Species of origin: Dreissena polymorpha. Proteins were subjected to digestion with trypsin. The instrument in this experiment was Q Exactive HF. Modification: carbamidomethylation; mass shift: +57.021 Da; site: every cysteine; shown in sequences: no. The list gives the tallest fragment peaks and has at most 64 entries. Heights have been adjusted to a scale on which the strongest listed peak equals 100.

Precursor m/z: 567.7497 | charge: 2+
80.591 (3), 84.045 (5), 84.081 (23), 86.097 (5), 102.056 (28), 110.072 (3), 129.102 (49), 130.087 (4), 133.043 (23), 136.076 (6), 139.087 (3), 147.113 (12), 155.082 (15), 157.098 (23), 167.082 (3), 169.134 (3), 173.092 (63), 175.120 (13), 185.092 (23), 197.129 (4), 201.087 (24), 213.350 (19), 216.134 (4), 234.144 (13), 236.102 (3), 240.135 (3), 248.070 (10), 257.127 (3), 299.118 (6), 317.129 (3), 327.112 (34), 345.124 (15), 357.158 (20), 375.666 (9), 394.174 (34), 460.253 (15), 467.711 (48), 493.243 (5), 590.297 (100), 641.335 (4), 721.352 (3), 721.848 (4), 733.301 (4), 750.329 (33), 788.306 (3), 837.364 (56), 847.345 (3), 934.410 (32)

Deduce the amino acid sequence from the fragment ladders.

The precursor ion (m/z 567.7497, charge 2+) has a neutral mass of 1133.485 Da.

With water plus a proton (19.018) as the starting point, the y ladder from the C-terminus reads:
y1 147.113: +128.095 = K
y2 234.144: +87.031 = S
y3 394.174: +160.030 = C(+57.02)
y4 493.243: +99.069 = V
y5 590.297: +97.054 = P
y6 750.329: +160.032 = C(+57.02)
y7 837.364: +87.035 = S
y8 934.410: +97.046 = P
From the end of the y ladder to the whole peptide (MH+): 200.08 = a mass that would fit A + E

From these steps alone: [200.08]PSCPVCSK.

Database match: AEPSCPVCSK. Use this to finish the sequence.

The gap of 200.08 is AE, calculated 200.080.
Its calculated mass is 1133.485 Da, and the precursor gives 1133.485.

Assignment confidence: almost certain, 99%
Matched peaks:
  147.113 y1+
  234.144 y2+
  394.174 y3+
  493.243 y4+
  590.297 y5+
  750.329 y6+
  375.666 y6++
  837.364 y7+
  934.410 y8+
  467.711 y8++
  201.087 b2+
  129.102 y1-H2O+
  130.087 y1-NH3+
  216.134 y2-H2O+
  733.301 y6-NH3+
  173.092 a2+
  157.098 int. PS-CO
  167.082 int. PS-H2O
  169.134 int. PV-CO
  185.092 int. PS
  197.129 int. PV
  248.070 int. SC
  327.112 int. PSC-H2O
  345.124 int. PSC
  357.158 int. CPV
  84.045 Imm-E-H2O
  84.081 Imm-K-NH3
  102.056 Imm-E
  133.043 Imm-C(cam)